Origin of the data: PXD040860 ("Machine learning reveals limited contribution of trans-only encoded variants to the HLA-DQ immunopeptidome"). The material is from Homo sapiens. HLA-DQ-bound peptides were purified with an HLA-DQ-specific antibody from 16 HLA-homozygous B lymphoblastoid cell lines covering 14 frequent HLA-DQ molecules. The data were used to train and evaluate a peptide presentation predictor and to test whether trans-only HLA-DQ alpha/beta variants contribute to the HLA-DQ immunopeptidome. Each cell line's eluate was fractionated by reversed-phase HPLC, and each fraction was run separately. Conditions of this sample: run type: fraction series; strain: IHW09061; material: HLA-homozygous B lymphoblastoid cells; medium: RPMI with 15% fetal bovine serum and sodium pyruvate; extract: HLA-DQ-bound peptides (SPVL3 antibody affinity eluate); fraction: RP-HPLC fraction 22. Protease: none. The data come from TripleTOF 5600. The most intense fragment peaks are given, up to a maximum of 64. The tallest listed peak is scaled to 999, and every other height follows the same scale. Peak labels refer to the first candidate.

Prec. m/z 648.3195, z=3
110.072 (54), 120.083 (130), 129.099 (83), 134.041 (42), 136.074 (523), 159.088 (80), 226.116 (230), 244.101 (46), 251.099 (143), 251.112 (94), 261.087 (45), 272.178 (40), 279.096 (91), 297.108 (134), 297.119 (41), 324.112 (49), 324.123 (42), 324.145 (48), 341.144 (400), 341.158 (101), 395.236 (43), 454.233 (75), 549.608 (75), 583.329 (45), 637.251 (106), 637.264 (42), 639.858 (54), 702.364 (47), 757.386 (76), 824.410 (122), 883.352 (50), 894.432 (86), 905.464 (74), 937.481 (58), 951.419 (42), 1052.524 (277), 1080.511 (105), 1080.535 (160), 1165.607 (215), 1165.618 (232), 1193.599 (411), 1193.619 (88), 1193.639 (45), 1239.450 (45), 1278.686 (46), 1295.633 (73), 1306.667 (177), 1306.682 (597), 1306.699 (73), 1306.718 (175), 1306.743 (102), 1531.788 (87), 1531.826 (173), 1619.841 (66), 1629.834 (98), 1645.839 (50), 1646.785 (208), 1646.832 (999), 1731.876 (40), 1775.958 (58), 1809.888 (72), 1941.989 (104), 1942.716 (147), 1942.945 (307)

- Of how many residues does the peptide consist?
  Its length is 15 residues.

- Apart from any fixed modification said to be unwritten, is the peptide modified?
  No, none.

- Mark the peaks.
  - y1, 134.041
- y2, 297.108
- y5, 637.251
- b6, 757.386
- b7, 894.432
- b8, 1080.511
- b9, 1193.599
- b10, 1306.682
- b11(2+), 702.364
- b12, 1531.788
- b13, 1646.832
- b14, 1809.888
- b14(2+), 905.464
- y2-H2O, 279.096
- b2-H2O, 226.116
- b3-H2O, 341.144
- b13-NH3, 1629.834
- a8, 1052.524
- a9, 1165.607
- a10, 1278.686
- HW internal, 324.145
- LPQD internal, 454.233
- immonium H, 110.072
- immonium Y, 136.074
- immonium W, 159.088

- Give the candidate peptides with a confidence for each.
  DKDEIRHWILPQDYD
Reliability: confident

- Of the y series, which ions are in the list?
  y1, y2 and y5.